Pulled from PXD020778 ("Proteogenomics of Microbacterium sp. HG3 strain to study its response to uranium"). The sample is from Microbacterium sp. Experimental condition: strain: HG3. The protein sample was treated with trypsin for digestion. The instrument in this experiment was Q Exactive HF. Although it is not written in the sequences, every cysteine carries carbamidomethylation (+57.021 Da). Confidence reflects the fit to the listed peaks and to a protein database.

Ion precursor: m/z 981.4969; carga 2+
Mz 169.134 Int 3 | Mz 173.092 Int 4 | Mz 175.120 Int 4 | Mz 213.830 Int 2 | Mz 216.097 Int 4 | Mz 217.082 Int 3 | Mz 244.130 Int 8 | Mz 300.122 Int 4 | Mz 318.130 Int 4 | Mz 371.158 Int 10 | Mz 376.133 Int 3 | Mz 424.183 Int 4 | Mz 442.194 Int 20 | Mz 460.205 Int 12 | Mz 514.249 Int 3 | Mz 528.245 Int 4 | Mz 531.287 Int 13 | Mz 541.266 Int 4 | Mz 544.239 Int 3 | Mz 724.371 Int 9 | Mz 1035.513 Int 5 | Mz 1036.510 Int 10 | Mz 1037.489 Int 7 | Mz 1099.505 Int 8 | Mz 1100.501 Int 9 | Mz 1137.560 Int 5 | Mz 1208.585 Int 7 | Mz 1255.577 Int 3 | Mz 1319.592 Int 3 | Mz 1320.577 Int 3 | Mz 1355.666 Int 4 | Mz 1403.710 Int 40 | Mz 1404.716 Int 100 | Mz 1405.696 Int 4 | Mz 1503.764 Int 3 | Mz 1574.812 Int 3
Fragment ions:
175.120	y1
531.287	y5
1037.489	y9
1403.710	y13
217.082	b2
318.130	b3
460.205	b5
300.122	b3-H2O
371.158	b4-H2O
442.194	b5-H2O
541.266	b6-H2O
244.130	int TAA
Interpretation: SETAAVPVAVCQFAPTASR
Confidence: 90%
Mods: only the fixed ones
Monoisotopic mass: 1960.9677 Da
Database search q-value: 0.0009
Neutral mass: 1960.979 Da